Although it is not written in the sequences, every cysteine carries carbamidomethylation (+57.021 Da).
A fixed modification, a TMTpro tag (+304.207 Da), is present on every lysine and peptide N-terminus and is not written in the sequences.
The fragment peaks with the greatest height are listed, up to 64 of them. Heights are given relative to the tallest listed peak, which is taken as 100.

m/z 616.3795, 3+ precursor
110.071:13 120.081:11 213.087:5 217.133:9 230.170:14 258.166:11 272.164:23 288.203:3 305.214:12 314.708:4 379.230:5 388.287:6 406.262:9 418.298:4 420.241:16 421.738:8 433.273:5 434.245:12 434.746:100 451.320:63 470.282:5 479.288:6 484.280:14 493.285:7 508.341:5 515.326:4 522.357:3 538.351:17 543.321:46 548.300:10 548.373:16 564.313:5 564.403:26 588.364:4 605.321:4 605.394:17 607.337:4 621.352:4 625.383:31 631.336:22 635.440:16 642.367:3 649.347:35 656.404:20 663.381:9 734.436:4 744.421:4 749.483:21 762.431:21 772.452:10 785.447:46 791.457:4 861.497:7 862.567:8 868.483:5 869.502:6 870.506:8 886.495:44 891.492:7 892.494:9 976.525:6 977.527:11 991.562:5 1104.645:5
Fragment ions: 451.320 = y1, 564.403 = y2, 635.440 = y3, 749.483 = y4, 862.567 = y5, 406.262 = b1, 543.321 = b2, 272.164 = b2^2, 656.404 = b3, 785.447 = b4, 886.495 = b5, 493.285 = b6^2, 642.367 = b9^2, 868.483 = b5-H2O, 434.746 = b5-H2O^2, 484.280 = b6-H2O^2, 515.326 = a2, 110.071 = immonium H, 305.214 = cleaved tag
Peptide candidates:
1. THIETVINALK	near certain
Mods: only the fixed ones
Theoretical neutral mass: 1846.1173 Da
Precursor mass error: -0.4 ppm
Intensity explained: 53%
Protein: AP-2 complex subunit alpha-2 (Ap2a2, P17427)
Order not shown by the fragments: none
Further peaks fit a co-eluting peptide: DQTIVDPFSSK (3+, m/z 615.68): 538.351 = y2, 548.300 = b2, 625.383 = y3, 649.347 = b3, 762.431 = b4, 772.452 = y4, 861.497 = b5, 869.502 = y5, 976.525 = b6

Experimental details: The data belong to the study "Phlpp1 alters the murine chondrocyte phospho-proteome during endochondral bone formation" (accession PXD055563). Taxonomy: Mus musculus. Conditions of this sample: material: chondrocytes; extract: total protein (unenriched); fraction: 04. The protease used was trypsin. Spectra from Orbitrap Fusion Lumos.